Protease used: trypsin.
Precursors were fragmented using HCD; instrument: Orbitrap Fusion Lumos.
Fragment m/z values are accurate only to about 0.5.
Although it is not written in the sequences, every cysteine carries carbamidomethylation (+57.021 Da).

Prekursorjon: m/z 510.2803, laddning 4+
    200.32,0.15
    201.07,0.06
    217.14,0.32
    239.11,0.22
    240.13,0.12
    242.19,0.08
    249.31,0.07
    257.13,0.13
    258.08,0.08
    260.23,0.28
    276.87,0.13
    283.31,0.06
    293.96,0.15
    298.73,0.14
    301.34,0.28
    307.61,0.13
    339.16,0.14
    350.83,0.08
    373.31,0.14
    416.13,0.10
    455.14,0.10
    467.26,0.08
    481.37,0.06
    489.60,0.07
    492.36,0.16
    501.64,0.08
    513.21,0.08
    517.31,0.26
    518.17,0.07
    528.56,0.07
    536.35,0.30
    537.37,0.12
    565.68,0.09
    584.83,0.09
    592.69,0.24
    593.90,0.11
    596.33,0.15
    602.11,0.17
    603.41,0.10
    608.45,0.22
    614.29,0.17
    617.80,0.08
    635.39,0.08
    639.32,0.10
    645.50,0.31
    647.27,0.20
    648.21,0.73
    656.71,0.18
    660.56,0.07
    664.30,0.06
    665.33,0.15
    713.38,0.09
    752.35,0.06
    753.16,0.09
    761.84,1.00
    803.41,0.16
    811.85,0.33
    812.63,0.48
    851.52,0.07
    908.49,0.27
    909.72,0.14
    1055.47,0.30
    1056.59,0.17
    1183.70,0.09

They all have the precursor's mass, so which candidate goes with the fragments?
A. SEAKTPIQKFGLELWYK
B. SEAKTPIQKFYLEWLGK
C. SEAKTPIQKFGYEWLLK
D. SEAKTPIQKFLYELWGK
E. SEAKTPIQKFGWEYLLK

Candidate E: SEAKTPIQKFGWEYLLK. Totals of matched b and y ions: 21 for A, 21 for B, 23 for C, 19 for D and 27 for E.

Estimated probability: 99%
Annotated peaks: 217.14 b2 | 242.19 y2-H2O | 260.23 y2 | 307.61 b6(2+) | 373.31 y3 | 416.13 b4 | 492.36 b9(2+) | 517.31 b5 | 518.17 b5 13C | 528.56 y8(2+) | 536.35 y4 | 537.37 y4 13C | 565.68 b10(2+) | 592.69 y9(2+) | 596.33 b6-H2O | 614.29 b6 | 656.71 y10(2+) | 665.33 y5 | 713.38 y11(2+) | 761.84 y12(2+) | 811.85 y13(2+) | 851.52 y6 | 908.49 y7 | 1055.47 y8 | 1056.59 y8 13C | 1183.70 y9